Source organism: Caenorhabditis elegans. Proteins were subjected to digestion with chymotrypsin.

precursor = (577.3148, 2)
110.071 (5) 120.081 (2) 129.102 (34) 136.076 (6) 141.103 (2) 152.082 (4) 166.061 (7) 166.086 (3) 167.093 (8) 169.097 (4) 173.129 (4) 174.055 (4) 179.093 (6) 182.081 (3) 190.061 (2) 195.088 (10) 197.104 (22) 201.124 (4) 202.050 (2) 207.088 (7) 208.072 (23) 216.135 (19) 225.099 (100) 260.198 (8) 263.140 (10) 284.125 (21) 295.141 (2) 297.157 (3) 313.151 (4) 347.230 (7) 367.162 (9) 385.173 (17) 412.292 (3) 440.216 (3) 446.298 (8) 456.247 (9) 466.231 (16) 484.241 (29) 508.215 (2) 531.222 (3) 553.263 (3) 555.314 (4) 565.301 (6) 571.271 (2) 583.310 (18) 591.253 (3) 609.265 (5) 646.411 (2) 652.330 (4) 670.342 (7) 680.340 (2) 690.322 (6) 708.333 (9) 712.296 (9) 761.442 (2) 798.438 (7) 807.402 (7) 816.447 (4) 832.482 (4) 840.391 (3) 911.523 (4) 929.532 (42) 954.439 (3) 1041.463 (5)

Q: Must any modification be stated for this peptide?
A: Negative.

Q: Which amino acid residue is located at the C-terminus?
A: Leucine or isoleucine (L/I).

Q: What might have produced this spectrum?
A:
  SHPADTVVSKL (99%)

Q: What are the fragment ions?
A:
ion	m/z
imm H	110.071
int PA-CO	141.103
int PA	169.097
int TV-CO	173.129
a2	197.104
int TV	201.124
b2-H2O	207.088
int SK	216.135
b2	225.099
y2	260.198
int PAD	284.125
y3	347.230
int PADT	385.173
y4	446.298
int PADTV	484.241
b5	508.215
int PADTVV	583.310
b6-H2O	591.253
b6	609.265
y6	646.411
a7	680.340
b7-H2O	690.322
b7	708.333
y7	761.442
b8	807.402
y8	832.482
y9-H2O	911.523
y9	929.532